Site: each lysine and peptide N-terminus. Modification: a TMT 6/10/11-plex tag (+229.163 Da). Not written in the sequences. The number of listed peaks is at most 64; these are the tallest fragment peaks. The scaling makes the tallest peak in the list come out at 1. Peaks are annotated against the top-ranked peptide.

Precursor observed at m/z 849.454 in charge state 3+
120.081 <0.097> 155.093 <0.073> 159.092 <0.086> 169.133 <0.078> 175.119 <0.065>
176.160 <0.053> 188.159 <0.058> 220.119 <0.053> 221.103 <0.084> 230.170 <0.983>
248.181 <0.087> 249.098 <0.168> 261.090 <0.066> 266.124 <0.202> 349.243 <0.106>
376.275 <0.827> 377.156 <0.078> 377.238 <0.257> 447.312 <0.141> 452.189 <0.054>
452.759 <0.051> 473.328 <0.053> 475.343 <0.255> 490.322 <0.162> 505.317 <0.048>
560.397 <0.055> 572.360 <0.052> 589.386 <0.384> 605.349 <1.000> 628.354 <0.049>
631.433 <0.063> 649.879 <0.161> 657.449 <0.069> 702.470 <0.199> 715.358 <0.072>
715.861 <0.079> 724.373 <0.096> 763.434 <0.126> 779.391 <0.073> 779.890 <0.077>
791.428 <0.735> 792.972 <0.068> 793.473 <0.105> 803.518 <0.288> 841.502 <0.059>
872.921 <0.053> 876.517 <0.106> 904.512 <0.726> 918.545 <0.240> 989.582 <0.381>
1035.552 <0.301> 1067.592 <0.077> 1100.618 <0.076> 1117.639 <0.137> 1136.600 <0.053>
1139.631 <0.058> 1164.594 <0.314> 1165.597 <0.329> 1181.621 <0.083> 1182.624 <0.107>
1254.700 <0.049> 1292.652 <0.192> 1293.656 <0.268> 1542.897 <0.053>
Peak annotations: {"Imm-F": 120.081, "Imm-W": 159.092, "cleaved tag": 230.170, "internal ME": 261.090, "internal QH": 266.124, "a1": 349.243, "y1": 376.275, "b1": 377.238, "internal HQAD": 452.189, "y2": 475.343, "b2": 490.322, "y3-NH3": 572.360, "y3": 589.386, "b3": 605.349, "y4": 702.470, "b9^2": 715.358, "b9^2 iso1": 715.861, "a4": 763.434, "b10^2": 779.391, "b10^2 iso1": 779.890, "b4": 791.428, "y5": 803.518, "a5": 876.517, "b5": 904.512, "y6": 918.545, "y7": 989.582, "b6": 1035.552, "y8-NH3": 1100.618, "y8": 1117.639, "a7": 1136.600, "b7": 1164.594, "b7 iso1": 1165.597, "y9": 1254.700, "b8": 1292.652, "b8 iso1": 1293.656}
Match: FLDWIMEQHQADTLNVK (confidence 0.99)
Molecular formula: C110[13C]8H182N26[15N]2O32S | Matched intensity: 81% | Bond coverage: 16 of 16 | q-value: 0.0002 | Source protein: Tubulin-specific chaperone D (Tbcd, Q9VQ78) | Protein's organism: Drosophila melanogaster | Residues whose order the peaks leave open: none

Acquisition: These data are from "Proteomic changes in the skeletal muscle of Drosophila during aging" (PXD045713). Organism of origin: Drosophila melanogaster. Sample details: run type: fraction series; strain: w1118; material: thorax (skeletal muscle), male; mixed conditions: age 1 week and 8 weeks; fraction: 8. Proteolytic enzyme: trypsin. Spectra were recorded on Orbitrap Fusion using HCD fragmentation.